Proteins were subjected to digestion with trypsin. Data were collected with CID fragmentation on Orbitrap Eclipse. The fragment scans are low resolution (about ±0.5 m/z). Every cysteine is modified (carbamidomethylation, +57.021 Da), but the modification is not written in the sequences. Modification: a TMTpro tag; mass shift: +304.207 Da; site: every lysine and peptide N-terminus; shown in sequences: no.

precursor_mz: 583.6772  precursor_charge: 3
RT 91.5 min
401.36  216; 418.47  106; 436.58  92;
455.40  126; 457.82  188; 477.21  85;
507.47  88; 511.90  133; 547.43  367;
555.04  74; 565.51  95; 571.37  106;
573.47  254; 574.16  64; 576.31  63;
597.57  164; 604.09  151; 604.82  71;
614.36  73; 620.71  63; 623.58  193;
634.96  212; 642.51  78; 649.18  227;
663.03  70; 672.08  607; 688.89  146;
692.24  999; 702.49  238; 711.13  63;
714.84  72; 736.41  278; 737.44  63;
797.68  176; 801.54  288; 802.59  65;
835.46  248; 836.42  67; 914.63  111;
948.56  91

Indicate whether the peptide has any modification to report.
No, none to report.

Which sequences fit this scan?
LLGNVLVCVLAHH (almost certain, 99%)

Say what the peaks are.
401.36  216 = unknown; 418.47  106 = y7²⁺ or b1; 436.58  92 = unknown;
455.40  126 = unknown; 457.82  188 = b6²⁺; 477.21  85 = y4;
507.47  88 = b7²⁺; 511.90  133 = unknown; 547.43  367 = unknown;
555.04  74 = unknown; 565.51  95 = unknown; 571.37  106 = unknown;
573.47  254 = unknown; 574.16  64 = unknown; 576.31  63 = y5;
597.57  164 = unknown; 604.09  151 = unknown; 604.82  71 = unknown;
614.36  73 = unknown; 620.71  63 = unknown; 623.58  193 = unknown;
634.96  212 = unknown; 642.51  78 = unknown; 649.18  227 = unknown;
663.03  70 = unknown; 672.08  607 = unknown; 688.89  146 = unknown;
692.24  999 = unknown; 702.49  238 = b4; 711.13  63 = unknown;
714.84  72 = unknown; 736.41  278 = y6; 737.44  63 = y6 M+1;
797.68  176 = b12²⁺; 801.54  288 = b5; 802.59  65 = b5 M+1;
835.46  248 = y7; 836.42  67 = y7 M+1; 914.63  111 = b6;
948.56  91 = y8

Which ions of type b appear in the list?
b4, b5, b6, b7 and b12.